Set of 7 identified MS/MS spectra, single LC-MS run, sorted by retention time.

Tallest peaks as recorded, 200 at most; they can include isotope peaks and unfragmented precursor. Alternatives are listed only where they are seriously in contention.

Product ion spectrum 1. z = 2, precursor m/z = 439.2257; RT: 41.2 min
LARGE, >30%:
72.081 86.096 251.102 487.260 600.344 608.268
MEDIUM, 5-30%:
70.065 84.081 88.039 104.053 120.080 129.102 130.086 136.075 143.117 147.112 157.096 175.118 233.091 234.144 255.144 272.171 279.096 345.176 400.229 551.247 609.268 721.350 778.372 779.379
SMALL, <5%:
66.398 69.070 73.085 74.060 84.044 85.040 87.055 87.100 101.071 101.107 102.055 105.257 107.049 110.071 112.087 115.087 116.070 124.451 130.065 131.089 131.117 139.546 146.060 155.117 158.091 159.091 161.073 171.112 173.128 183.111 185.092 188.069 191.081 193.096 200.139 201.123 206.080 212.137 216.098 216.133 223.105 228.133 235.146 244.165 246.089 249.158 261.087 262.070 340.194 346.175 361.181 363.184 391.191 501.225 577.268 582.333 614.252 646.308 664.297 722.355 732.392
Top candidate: VGLGGMESK
Chance of being right: 0.99
Formula: C36H64N10O13S; Order taken from the database: G5-M6
Peak identities:
V immonium	72.08
V immonium 13C	73.09
E-H2O immonium	84.04
K-NH3 immonium	84.08
L/I immonium	86.10
L/I immonium 13C	87.10
K immonium	101.11
E immonium	102.06
M immonium	104.05
a2	129.10
y1-NH3	130.09
y1-NH3 13C	131.09
y1	147.11
b2	157.10
y2-H2O	216.13
int GLG	228.13
y2	234.14
y2 13C	235.15
int GGM	246.09
y3-H2O	345.18
y7²⁺	361.18
y3	363.18
y5	551.25
y6	608.27
y6 13C	609.27
y7	721.35
y7 13C	722.36
y8	778.37
y8 13C	779.38

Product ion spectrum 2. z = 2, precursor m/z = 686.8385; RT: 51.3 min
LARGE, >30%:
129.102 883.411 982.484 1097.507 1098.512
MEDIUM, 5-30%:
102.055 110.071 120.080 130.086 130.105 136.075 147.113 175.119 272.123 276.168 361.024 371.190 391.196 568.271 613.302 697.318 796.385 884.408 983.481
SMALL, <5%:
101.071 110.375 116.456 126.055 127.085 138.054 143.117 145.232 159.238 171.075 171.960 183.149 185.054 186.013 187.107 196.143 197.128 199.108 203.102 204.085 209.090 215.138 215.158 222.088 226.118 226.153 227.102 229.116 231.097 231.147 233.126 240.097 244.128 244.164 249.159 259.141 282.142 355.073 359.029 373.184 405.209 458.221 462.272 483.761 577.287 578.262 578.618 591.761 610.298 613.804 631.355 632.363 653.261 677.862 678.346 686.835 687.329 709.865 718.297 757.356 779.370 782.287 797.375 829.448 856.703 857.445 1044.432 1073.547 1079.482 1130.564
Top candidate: FKDVSVEYETR
Chance of being right: 0.99
Formula: C61H93N15O21; Order taken from the database: none
Peak identities:
E immonium	102.06
F immonium	120.08
Y immonium	136.08
y1	175.12
int VS	187.11
int ET-CO	203.10
int VE	229.12
int ET	231.10
int KD	244.13
b2-NH3	259.14
b2	276.17
b3-H2O	373.18
b3	391.20
y3	405.21
y4	568.27
b5	577.29
y10²⁺	613.30
y10²⁺ 13C	613.80
parent²⁺	686.84
y5	697.32
y6-NH3	779.37
y6	796.39
y7	883.41
y7 13C	884.41
y8	982.48
y8 13C	983.48
y9-H2O	1079.48
b9	1097.51
b9 13C	1098.51

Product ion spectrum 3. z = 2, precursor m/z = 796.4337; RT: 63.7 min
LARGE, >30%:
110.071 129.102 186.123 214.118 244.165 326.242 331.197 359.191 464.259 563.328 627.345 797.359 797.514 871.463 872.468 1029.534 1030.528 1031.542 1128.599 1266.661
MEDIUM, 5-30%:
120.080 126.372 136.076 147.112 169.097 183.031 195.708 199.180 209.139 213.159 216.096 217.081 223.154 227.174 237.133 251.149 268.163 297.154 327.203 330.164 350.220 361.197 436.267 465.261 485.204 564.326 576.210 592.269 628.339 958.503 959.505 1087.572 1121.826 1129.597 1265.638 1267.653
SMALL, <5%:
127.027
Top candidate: NVIHVASPFPAQSPK
Chance of being right: 0.99
Formula: C73H114N20O20; Order taken from the database: N1-V2, P8-F9, P10-Q12
Peak identities:
H immonium	110.07
F immonium	120.08
y1-H2O	129.10
y1	147.11
int PA	169.10
a2	186.12
int HV-CO	209.14
int VI	213.16
b2	214.12
int QS	216.10
int IH-CO	223.15
int HV	237.13
y2	244.17
int IH	251.15
int PAQ	297.15
b3	327.20
y3	331.20
int VIH	350.22
b7²⁺	361.20
a4	436.27
b4	464.26
b4 13C	465.26
b5	563.33
y6	627.35
y8	871.46
y8 13C	872.47
y9	958.50
y9 13C	959.51
y10	1029.53
y10 13C	1030.53
y11	1128.60
y11 13C	1129.60

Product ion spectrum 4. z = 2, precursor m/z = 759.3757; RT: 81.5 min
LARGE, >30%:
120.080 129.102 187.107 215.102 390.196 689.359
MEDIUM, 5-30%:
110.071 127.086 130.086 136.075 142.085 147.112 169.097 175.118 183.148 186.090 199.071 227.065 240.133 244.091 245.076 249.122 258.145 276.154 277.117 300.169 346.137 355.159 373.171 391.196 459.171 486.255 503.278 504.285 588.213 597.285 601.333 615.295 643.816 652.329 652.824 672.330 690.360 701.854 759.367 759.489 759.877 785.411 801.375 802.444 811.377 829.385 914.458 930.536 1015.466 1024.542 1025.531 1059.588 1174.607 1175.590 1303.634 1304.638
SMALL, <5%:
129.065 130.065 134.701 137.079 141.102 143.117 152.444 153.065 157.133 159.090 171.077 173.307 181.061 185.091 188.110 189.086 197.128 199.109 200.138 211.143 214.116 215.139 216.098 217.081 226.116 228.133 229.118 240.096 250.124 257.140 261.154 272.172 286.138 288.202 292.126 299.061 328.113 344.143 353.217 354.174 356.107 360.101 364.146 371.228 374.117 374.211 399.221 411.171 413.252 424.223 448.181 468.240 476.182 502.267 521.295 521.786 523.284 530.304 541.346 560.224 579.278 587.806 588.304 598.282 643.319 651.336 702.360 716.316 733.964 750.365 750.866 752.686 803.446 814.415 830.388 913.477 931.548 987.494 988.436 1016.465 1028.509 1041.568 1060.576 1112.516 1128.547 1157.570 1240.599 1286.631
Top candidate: DVEDEKLWINEK
Chance of being right: 0.99
Formula: C67H104N16O24; Order taken from the database: none
Peak identities:
y1-H2O	129.10
y1-NH3	130.09
y1	147.11
W immonium	159.09
a2	187.11
a2 13C	188.11
int IN-CO	200.14
b2	215.10
int NE-CO	216.10
int ED-CO	217.08
int ED-H2O	227.07
int IN	228.13
int VE	229.12
int NE	244.09
int ED	245.08
y2-H2O	258.15
y2	276.15
int LW	300.17
b3	344.14
int EKL-H2O	353.22
int EDE-H2O	356.11
int EKL	371.23
y3-NH3	373.17
int EDE	374.12
y3	390.20
y3 13C	391.20
int LWI	413.25
b4	459.17
y4-NH3	486.26
y4	503.28
y4 13C	504.29
y8-H2O²⁺	521.30
y8-NH3²⁺	521.79
int KLWI	541.35
y9²⁺	587.81
b5	588.21
y9²⁺ 13C	588.30
y10-H2O²⁺	643.32
y10-NH3²⁺	643.82
y10²⁺	652.33
y5-NH3	672.33
y5	689.36
y5 13C	690.36
y11²⁺	701.85
y11²⁺ 13C	702.36
b6	716.32
parent-H2O²⁺	750.37
parent-H2O²⁺ 13C	750.87
y6-NH3	785.41
y6	802.44
y6 13C	803.45
b7-H2O	811.38
b7	829.39
b7 13C	830.39
y7	930.54
b8	1015.47
b8 13C	1016.47
y8-H2O	1041.57
y8	1059.59
b9	1128.55
y9-NH3	1157.57
y9	1174.61
y10-NH3	1286.63
y10	1303.63
y10 13C	1304.64

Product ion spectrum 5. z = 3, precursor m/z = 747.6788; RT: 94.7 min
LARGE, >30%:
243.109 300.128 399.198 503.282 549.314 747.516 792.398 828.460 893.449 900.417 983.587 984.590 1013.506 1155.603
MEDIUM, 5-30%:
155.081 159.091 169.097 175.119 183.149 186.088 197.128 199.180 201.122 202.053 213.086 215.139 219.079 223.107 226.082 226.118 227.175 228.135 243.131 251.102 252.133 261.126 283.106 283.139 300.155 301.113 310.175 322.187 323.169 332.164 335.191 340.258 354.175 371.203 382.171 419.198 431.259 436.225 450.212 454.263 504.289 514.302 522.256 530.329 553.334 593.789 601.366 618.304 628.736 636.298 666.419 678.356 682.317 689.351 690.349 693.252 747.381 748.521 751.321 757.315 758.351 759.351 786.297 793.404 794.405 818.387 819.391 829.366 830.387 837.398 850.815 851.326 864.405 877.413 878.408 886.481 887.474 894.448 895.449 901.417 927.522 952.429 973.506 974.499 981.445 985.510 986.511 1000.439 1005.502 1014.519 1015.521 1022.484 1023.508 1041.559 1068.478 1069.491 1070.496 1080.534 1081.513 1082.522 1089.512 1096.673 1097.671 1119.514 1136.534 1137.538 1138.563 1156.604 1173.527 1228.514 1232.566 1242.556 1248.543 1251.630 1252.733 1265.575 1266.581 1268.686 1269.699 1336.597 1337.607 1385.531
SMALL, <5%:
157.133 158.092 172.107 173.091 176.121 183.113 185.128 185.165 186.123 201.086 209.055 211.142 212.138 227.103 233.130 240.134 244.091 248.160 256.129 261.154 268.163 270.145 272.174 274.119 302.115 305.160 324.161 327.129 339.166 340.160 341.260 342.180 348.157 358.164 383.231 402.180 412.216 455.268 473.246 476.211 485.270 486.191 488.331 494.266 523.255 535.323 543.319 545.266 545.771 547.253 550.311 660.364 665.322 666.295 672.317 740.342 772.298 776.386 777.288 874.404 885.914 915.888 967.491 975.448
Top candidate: LDREWEALC[Carbamidomethyl]SYEADPASTK
Chance of being right: 0.99
Formula: C96H145N25O35S; Order taken from the database: L1-E6, P15-A16, T18-K19
Peak identities:
W immonium	159.09
a2	201.12
y2	248.16
y3	335.19
y5-H2O	485.27
y5	503.28
y5 13C	504.29
y6	618.30
y7-NH3	672.32
b5-H2O	682.32
y7	689.35
y7 13C	690.35
y8	818.39
y8 13C	819.39
b6	829.37
b7	900.42
b7 13C	901.42
y9	981.45
a8	985.51
a8 13C	986.51
b8	1013.51
y10	1068.48
b9	1173.53
y11	1228.51
b10-H2O	1242.56

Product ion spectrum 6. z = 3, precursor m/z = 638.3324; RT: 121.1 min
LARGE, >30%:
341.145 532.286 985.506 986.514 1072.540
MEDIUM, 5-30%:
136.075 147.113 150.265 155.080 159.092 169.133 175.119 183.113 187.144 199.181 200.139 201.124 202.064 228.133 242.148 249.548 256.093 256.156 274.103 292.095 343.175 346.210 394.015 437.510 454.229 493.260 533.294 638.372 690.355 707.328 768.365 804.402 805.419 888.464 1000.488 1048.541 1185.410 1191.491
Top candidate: GDTLGALNVSPDQLWQAK
Chance of being right: 0.90
Formula: C84H133N23O28; Order taken from the database: G1-T3, L4-V9, D12-L14, Q16-A17
Peak identities:
y1	147.11
W immonium	159.09
y2-H2O	200.14
y2-NH3	201.12
int LN	228.13
int QL	242.15
b3-H2O	256.09
b3	274.10
int PDQ	341.15
y3	346.21
int PDQL	454.23
y8²⁺	493.26
y4	532.29
y4 13C	533.29
int PDQLWQ	768.37
y7	888.46
y8	985.51
y8 13C	986.51
y9	1072.54

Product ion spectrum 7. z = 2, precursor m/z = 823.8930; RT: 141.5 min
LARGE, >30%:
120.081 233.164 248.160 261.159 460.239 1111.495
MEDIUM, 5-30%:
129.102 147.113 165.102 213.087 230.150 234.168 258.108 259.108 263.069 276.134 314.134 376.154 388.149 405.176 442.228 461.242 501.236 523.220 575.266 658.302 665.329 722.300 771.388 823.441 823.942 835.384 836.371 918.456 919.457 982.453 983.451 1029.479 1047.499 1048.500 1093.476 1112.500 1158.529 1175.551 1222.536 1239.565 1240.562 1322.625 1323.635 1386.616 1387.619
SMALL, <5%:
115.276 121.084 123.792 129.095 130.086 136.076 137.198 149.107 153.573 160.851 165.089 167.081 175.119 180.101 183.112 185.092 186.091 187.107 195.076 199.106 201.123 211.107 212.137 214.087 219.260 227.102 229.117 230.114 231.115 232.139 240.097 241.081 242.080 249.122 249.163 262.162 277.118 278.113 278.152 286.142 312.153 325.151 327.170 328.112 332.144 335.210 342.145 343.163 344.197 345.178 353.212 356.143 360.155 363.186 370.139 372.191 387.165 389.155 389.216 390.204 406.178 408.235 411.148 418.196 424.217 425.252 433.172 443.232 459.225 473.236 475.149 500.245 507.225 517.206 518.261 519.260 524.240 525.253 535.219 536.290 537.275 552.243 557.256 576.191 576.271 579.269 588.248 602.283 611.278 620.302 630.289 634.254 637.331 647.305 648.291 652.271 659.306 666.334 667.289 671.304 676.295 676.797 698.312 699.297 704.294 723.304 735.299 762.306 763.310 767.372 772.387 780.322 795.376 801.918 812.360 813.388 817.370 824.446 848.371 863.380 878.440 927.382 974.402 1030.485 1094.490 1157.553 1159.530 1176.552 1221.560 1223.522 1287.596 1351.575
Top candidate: FLFQEYLMDPDTK
Chance of being right: 0.99
Formula: C77H111N15O23S; Order taken from the database: F1-L2, Y6-M8
Peak identities:
F immonium	120.08
F immonium 13C	121.08
y1-H2O	129.10
y1-NH3	130.09
Y immonium	136.08
y1	147.11
int DP-CO	185.09
int DP	213.09
int QE-CO	230.11
y2-H2O	230.15
a2	233.16
a2 13C	234.17
int QE-H2O	240.10
y2	248.16
y2 13C	249.16
int QE	258.11
b2	261.16
b2 13C	262.16
int FQ	276.13
int PDT	314.13
int DPD	328.11
y3-H2O	345.18
int LMD	360.16
y3	363.19
int FQE-H2O	387.17
int LFQ	389.22
int FQE	405.18
int FQE 13C	406.18
y4-H2O	442.23
y4-H2O 13C	443.23
y4	460.24
y4 13C	461.24
int LFQE	518.26
int LFQE 13C	519.26
int YLMD	523.22
b4	536.29
y5-H2O	557.26
y5	575.27
y5 13C	576.27
y10-H2O²⁺	611.28
a5	637.33
b5	665.33
b5 13C	666.33
y8	982.45
y8 13C	983.45
y9-H2O	1093.48
y9	1111.50
y9 13C	1112.50
y10-NH3	1222.54
y10	1239.57
y10 13C	1240.56
y11	1386.62
y11 13C	1387.62

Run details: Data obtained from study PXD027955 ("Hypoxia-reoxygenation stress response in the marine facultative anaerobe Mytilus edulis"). The sample originates from Mytilus edulis. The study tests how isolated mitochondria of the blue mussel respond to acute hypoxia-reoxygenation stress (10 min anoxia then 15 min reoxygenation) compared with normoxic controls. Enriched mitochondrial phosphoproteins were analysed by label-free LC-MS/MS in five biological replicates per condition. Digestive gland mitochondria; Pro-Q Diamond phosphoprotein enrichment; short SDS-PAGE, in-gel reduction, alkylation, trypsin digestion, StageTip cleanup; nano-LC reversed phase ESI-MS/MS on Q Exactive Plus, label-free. Experimental condition: material: digestive gland mitochondria; extract: phosphoprotein enrichment; treatment: normoxic control. Proteolysis was carried out with trypsin.